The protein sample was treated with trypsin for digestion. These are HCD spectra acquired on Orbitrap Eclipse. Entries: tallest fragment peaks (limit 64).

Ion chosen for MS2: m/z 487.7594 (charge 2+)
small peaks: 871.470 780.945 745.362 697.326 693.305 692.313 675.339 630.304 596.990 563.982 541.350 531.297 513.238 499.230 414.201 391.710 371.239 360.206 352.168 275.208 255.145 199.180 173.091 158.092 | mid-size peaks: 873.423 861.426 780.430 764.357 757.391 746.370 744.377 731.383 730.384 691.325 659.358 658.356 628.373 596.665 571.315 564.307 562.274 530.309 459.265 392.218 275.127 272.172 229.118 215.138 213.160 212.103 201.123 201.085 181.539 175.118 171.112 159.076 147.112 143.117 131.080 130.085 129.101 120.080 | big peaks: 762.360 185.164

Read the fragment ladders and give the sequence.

Precursor m/z 487.7594 at 2+ works out to 973.504 Da neutral mass.

We read the y series from the C-terminus, starting from water plus a proton (19.018):
y1 175.118: +156.100 = R
y? 459.265: +284.147 = a gap that could be F + H, or Q + R
y? 562.274: +103.009 = C
y? 691.325: +129.051 = E
y? 762.360: +71.035 = A
y? 861.426: +99.066 = V
MH+ exceeds the last y ion by 113.09, corresponding to L/I

Partial sequence: LVAEC<gap 284.147>R. I and L are not distinguished.

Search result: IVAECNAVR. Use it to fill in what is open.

NAV accounts for the 284.147 gap (calc. 284.148).
Its calculated mass is 973.502 Da, and the precursor gives 973.504.

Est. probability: 0.99
Matched peaks:
143.12	int VA-CO
158.09	y1-NH3
171.11	int VA
173.09	int AE-CO
175.12	y1
185.16	a2
201.09	int AE
213.16	b2
459.27	y4
562.27	y5
691.33	y6
762.36	y7
861.43	y8